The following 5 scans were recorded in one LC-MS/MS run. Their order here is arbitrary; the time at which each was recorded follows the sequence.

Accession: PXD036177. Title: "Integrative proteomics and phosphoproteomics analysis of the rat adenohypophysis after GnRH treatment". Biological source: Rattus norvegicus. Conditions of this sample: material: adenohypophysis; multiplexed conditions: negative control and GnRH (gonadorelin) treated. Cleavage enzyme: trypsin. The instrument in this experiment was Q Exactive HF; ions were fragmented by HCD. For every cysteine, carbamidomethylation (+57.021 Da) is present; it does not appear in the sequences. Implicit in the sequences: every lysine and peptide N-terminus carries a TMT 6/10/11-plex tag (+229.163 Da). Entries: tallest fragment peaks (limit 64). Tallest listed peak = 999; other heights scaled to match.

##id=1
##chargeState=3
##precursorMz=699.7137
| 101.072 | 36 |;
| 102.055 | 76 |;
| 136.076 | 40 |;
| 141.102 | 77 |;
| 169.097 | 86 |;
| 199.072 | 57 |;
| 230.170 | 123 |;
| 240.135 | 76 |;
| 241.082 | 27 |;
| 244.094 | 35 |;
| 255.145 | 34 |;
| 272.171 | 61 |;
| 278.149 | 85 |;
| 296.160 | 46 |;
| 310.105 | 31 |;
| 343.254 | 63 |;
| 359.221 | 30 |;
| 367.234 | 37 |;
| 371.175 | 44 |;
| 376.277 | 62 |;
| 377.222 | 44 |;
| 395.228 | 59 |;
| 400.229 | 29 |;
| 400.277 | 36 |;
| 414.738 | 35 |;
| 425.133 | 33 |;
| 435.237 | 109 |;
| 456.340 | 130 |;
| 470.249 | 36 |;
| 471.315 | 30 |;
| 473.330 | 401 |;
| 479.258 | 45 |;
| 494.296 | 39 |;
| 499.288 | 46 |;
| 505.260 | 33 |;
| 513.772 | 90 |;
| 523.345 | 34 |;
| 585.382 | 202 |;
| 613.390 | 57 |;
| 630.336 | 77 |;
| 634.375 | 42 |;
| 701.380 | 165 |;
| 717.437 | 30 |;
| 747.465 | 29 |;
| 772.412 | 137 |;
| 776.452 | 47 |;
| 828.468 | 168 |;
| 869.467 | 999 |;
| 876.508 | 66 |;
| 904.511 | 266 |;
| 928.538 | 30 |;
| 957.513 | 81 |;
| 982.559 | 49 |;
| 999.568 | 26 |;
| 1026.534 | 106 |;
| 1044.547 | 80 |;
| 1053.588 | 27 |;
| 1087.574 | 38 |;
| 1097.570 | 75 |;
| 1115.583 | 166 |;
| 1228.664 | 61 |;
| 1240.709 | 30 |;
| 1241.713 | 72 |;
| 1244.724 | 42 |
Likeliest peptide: ILEDQESALPAAMVQPR (confidence 0.99)
Matched peaks: y2 at 272.171, y3 at 400.229, y5 at 630.336, y6 at 701.380, y7 at 772.412, y8 at 869.467, y8(2+) at 435.237, y9 at 982.559, y10 at 1053.588, b1 at 343.254, b2 at 456.340, b3 at 585.382, b5 at 828.468, b6 at 957.513, b7 at 1044.547, b8 at 1115.583, b9 at 1228.664, y2-NH3 at 255.145, b7-H2O at 1026.534, b8-H2O at 1097.570, internal PA-CO at 141.102, internal PA at 169.097, internal PAA at 240.135, internal DQ at 244.094, internal PAAM at 371.175, immonium Q at 101.072, immonium E at 102.055, cleaved tag at 230.170
Likely also present: GIAYIEFK/2 at m/z 699.93, with y1 at 376.277, b2 at 400.277, b3 at 471.315, y2 at 523.345, b4 at 634.375, b5 at 747.465, b6 at 876.508, y5 at 928.538, y6 at 999.568
RT (min): 46.5

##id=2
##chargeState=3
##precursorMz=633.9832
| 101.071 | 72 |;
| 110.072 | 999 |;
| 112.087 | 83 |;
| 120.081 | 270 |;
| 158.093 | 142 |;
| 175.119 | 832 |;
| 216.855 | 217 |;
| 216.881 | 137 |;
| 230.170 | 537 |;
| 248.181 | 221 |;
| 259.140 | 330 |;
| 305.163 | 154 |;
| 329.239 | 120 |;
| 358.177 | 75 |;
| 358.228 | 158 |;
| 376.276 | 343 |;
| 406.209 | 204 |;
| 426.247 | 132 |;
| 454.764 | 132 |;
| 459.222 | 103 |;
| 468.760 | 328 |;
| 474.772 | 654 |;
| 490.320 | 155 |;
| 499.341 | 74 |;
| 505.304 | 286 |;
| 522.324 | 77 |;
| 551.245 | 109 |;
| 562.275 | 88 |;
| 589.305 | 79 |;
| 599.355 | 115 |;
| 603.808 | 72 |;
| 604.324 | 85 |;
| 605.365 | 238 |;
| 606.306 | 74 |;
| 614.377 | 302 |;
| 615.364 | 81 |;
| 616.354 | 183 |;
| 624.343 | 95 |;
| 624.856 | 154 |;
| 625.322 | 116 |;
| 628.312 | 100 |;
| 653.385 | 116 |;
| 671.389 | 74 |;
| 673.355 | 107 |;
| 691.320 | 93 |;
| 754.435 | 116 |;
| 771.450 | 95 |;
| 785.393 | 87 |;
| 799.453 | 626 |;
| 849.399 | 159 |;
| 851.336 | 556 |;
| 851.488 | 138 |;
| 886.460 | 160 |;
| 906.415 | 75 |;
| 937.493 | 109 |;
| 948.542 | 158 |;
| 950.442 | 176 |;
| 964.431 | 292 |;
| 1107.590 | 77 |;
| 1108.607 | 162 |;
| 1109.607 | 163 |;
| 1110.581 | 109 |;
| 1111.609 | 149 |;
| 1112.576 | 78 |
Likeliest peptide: VAVDGQHICEYSHR (confidence 0.99)
Matched peaks: y1 at 175.119, y4 at 562.275, y5 at 691.320, y6 at 851.336, y7 at 964.431, y8(2+) at 551.245, b1 at 329.239, b3 at 499.341, b4 at 614.377, b5 at 671.389, b6 at 799.453, b7(2+) at 468.760, y1-NH3 at 158.093, b5-H2O at 653.385, parent-NH3(3+) at 628.312, immonium Q at 101.071, immonium H at 110.072, immonium R-NH3 at 112.087, cleaved tag at 230.170
RT (min): 21.4

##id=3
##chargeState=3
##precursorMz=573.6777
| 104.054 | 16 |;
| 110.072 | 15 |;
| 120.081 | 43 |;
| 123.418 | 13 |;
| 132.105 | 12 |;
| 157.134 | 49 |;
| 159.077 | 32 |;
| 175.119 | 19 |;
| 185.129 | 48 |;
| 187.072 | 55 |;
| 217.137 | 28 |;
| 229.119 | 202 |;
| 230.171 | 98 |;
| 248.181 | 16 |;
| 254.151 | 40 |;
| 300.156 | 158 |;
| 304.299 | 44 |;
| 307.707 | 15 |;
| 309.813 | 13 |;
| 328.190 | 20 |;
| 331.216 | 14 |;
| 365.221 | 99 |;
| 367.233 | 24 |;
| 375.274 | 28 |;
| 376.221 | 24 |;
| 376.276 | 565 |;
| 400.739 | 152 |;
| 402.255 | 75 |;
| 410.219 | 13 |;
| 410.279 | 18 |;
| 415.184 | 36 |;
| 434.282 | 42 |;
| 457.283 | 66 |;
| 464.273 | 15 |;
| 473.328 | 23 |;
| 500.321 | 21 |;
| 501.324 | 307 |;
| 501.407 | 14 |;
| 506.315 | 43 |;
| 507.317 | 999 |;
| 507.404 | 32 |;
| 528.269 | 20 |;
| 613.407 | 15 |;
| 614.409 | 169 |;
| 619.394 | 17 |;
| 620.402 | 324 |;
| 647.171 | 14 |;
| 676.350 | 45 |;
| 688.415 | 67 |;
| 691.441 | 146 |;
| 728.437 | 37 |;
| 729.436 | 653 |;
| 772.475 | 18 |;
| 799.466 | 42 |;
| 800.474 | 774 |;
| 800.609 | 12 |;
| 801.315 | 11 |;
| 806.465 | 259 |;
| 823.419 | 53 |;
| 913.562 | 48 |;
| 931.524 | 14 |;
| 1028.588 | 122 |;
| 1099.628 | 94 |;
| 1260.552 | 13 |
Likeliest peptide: TAVLDAIDALMK (confidence 0.99)
Matched peaks: y1 at 376.276, y2 at 507.317, y3 at 620.402, y4 at 691.441, y5 at 806.465, b1 at 331.216, b2 at 402.255, b3 at 501.324, b4 at 614.409, b5 at 729.436, b6 at 800.474, b7 at 913.562, b8 at 1028.588, b9 at 1099.628, a3 at 473.328, a6 at 772.475, internal AI-CO at 157.134, internal DA-CO at 159.077, internal AI at 185.129, internal DA at 187.072, internal LD at 229.119, internal LDA at 300.156, internal VLD at 328.190, internal DAID at 415.184, immonium M at 104.054, cleaved tag at 230.171
RT (min): 56.2

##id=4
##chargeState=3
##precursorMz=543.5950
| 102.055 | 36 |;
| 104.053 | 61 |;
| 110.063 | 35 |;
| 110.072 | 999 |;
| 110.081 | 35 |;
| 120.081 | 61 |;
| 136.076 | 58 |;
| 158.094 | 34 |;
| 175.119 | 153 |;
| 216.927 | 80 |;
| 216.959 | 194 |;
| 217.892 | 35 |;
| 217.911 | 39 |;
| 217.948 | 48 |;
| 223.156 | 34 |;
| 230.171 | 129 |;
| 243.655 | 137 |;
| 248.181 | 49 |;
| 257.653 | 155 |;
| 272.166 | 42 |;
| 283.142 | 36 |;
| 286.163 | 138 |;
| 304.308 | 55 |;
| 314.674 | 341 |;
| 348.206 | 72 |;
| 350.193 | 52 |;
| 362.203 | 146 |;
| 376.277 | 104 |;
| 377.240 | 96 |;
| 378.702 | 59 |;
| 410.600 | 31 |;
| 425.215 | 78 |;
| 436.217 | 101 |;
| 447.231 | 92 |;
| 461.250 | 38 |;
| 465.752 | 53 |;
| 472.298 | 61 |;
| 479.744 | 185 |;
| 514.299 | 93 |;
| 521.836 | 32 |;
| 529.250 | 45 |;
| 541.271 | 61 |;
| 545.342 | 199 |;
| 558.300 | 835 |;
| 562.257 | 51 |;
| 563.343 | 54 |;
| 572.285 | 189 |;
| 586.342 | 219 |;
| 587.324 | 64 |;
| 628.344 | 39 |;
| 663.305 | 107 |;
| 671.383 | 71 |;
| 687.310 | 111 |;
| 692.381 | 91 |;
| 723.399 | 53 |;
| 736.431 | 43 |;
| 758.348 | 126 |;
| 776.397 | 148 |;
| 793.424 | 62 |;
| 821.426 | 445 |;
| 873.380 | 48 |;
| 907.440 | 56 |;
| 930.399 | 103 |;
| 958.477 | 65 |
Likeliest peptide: FHGGAGDADFSYR (confidence 0.99)
Matched peaks: y1 at 175.119, y3 at 425.215, y4 at 572.285, y5 at 687.310, y6 at 758.348, y7 at 873.380, y8 at 930.399, b1 at 377.240, b2 at 514.299, b2(2+) at 257.653, b3(2+) at 286.163, b4 at 628.344, b4(2+) at 314.674, b5(2+) at 350.193, b6(2+) at 378.702, b7(2+) at 436.217, b9(2+) at 529.250, y1-NH3 at 158.094, immonium H at 110.072, immonium F at 120.081, immonium Y at 136.076, cleaved tag at 230.171
Likely also present: ELNHMLTDTGNR/3 at m/z 543.95, with y4 at 447.231, b2 at 472.298, y5 at 562.257, b3 at 586.342, y6 at 663.305, b4 at 723.399, y7 at 776.397
RT (min): 26.4

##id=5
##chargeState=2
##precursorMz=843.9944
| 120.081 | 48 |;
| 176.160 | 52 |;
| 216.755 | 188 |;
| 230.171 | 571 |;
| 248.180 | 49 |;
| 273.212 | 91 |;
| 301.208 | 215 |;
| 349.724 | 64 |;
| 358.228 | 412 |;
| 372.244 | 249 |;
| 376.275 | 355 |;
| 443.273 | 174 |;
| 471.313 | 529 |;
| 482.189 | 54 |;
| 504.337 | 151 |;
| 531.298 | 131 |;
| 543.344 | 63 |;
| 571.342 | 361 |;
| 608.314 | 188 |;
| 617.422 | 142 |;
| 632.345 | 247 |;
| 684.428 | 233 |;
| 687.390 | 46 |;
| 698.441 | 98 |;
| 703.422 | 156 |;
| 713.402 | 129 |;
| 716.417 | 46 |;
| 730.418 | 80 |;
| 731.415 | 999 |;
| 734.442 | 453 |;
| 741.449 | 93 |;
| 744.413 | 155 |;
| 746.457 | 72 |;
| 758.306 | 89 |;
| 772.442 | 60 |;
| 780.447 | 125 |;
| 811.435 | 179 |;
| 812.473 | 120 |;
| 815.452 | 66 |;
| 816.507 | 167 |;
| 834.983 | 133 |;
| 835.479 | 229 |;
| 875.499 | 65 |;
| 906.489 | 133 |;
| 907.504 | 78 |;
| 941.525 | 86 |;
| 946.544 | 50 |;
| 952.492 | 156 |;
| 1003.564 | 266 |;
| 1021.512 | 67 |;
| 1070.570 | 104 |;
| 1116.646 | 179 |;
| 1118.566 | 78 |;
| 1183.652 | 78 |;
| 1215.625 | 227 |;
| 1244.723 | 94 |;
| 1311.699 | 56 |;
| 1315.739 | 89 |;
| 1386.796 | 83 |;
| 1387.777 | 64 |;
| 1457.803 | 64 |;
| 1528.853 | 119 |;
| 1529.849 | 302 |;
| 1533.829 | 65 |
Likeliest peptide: AAAQLGAEELQK (confidence 0.99)
Matched peaks: y1 at 376.275, y2 at 504.337, y3 at 617.422, y4 at 746.457, y5 at 875.499, y6 at 946.544, y7 at 1003.564, y8 at 1116.646, y9 at 1244.723, y10 at 1315.739, y11 at 1386.796, b1 at 301.208, b2 at 372.244, b3 at 443.273, b4 at 571.342, b5 at 684.428, b6 at 741.449, b7 at 812.473, b8 at 941.525, b9 at 1070.570, b10 at 1183.652, b11 at 1311.699, a1 at 273.212, a4 at 543.344, parent-H2O(2+) at 834.983, parent-NH3(2+) at 835.479, cleaved tag at 230.171
RT (min): 34.4